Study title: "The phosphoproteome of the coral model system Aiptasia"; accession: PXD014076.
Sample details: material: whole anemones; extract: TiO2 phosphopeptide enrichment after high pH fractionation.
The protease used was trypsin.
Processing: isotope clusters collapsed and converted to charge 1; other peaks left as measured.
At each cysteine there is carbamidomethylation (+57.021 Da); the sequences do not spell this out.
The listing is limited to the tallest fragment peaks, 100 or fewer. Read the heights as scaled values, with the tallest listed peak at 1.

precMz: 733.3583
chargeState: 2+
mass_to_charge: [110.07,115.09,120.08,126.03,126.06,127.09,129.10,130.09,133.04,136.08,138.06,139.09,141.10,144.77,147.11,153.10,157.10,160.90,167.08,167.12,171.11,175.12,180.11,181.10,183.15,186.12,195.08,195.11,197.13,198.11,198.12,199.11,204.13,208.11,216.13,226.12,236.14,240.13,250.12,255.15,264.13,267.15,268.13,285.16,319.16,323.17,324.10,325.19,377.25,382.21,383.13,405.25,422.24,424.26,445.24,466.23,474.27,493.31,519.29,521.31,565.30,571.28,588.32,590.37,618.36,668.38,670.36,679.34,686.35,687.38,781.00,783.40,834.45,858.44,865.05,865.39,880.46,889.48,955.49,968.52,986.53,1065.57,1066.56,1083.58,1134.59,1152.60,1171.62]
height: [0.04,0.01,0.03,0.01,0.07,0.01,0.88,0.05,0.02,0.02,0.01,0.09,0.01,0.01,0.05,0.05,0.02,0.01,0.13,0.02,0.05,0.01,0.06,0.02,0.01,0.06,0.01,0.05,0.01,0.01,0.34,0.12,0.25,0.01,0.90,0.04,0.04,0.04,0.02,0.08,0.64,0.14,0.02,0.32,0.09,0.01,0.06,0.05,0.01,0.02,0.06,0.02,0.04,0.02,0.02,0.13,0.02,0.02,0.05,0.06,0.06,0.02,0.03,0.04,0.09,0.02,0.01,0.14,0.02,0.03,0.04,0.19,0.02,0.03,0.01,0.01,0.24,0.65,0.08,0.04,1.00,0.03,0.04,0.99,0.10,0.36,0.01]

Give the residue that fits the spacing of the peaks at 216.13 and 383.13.
That is a gap of 167.00, so it matches serine (S) with phosphorylation (residue mass 167.00).

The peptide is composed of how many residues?
The peptide has 13 residues.

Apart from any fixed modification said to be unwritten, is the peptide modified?
Yes, it has phosphorylation on S3.

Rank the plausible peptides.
{"SKS[Phospho]PPPINVFDGK": 0.99}

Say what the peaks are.
120.08 [immonium F]; 129.10 [y1-H2O]; 130.09 [y1-NH3]; 147.11 [y1]; 167.12 [int(PP-CO)]; 186.12 [y2-H2O]; 195.11 [int(PP)]; 198.12 [b2-H2O]; 199.11 [b2-NH3]; 204.13 [y2]; 216.13 [b2]; 285.16 [b3-H3PO4]; 319.16 [y3]; 325.19 [int(PIN)]; 382.21 [b4-H3PO4]; 383.13 [b3]; 405.25 [int(PPPI)]; 422.24 [int(PPIN)]; 424.26 [int(PINV)]; 445.24 [y8++]; 466.23 [y4]; 474.27 [int(INVF)]; 519.29 [int(PPPIN)]; 521.31 [int(PPINV)]; 565.30 [y5]; 618.36 [int(PPPINV)]; 668.38 [int(PPINVF)]; 679.34 [y6]; 686.35 [int(PINVFD)]; 889.48 [y8]; 968.52 [y9-H2O]; 986.53 [y9]; 1065.57 [y10-H2O]; 1066.56 [y10-NH3]; 1083.58 [y10]; 1152.60 [y11-H3PO4]